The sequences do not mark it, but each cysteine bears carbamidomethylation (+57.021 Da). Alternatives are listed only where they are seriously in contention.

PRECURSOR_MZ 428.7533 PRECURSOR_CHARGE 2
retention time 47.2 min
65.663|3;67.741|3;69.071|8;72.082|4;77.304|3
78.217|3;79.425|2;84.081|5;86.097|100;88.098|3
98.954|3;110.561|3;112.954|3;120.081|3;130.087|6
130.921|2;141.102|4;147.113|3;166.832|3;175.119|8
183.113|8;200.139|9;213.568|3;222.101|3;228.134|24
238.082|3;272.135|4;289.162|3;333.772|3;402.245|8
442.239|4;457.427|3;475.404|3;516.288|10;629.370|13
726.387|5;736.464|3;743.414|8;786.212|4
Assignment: INLNLNR (99%)
PTMs: none | Precursor error: -0.7 ppm | Intensity explained: 66% | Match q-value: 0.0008
Matched peaks: 175.119 y1 | 289.162 y2 | 402.245 y3 | 516.288 y4 | 629.370 y5 | 743.414 y6 | 228.134 b2 | 272.135 y2-NH3 | 726.387 y6-NH3 | 200.139 a2 | 86.097 immonium L/I

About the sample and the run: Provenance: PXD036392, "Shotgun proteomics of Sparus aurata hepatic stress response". The material is from Sparus aurata. Sample details: material: liver; trial: overcrowding; time: 54 days. The digestion used trypsin. MS used: Q Exactive.